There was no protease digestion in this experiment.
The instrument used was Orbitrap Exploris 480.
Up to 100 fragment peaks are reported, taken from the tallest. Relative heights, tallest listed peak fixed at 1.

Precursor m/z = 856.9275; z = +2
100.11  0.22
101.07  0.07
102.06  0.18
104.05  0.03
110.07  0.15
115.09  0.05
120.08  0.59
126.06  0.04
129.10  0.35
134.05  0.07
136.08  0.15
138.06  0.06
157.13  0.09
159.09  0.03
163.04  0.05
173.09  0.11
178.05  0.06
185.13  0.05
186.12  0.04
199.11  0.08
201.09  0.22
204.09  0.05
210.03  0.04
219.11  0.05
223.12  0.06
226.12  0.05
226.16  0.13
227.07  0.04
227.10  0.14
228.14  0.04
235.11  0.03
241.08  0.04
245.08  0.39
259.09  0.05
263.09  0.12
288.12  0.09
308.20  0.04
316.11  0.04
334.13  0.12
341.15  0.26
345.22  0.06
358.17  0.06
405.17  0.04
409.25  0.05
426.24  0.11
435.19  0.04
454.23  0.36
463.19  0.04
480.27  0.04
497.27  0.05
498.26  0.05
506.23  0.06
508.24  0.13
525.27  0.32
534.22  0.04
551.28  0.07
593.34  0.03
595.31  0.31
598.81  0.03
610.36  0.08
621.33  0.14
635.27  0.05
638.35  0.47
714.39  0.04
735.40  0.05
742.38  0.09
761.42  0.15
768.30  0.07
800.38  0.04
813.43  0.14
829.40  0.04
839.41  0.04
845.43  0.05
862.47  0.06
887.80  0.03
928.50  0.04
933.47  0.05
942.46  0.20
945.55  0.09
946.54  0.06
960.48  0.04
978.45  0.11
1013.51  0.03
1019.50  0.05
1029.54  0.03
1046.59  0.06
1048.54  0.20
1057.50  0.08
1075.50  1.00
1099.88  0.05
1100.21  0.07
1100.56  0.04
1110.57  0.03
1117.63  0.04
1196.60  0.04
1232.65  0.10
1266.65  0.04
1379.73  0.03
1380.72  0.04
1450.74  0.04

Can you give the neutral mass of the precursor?
Neutral mass = 2 × (m/z − 1.00728) = 1711.840 Da.

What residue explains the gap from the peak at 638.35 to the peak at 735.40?
Observed difference: 97.05. Matching residue: proline (P). Residue mass: 97.05.

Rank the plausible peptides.
AIPENLPPLTADFAED
Confidence: 0.99
Other possibilities: -

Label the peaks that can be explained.
102.06 is imm. E | 120.08 is imm. F | 134.05 is y1 | 157.13 is a2 | 173.09 is int(TA) | 185.13 is b2 | 199.11 is int(PE-CO) | 201.09 is int(AE) | 219.11 is int(FA) | 227.10 is int(PE) | 228.14 is int(NL) | 245.08 is y2-H2O | 263.09 is y2 | 288.12 is int(TAD) | 308.20 is int(LPP) | 316.11 is y3-H2O | 341.15 is int(PEN) | 405.17 is int(ADFA) | 435.19 is int(TADF) | 454.23 is int(IPEN) | 463.19 is y4-H2O | 497.27 is a5 | 508.24 is b5-NH3 | 525.27 is b5 | 551.28 is int(PENLP) | 595.31 is int(PPLTAD) | 610.36 is a6 | 621.33 is b6-NH3 | 638.35 is b6 | 735.40 is b7 | 768.30 is y7 | 928.50 is b9-NH3 | 945.55 is b9 | 978.45 is y9 | 1046.59 is b10 | 1057.50 is y10-H2O | 1075.50 is y10 | 1117.63 is b11 | 1232.65 is b12 | 1379.73 is b13 | 1380.72 is b13 isotope

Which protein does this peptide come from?
Albumin (ALB, P02769, Bos taurus), residues 320 to 335.

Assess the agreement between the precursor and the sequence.
The calculated m/z equals 856.9225; accordingly, the error equals +5.8 ppm.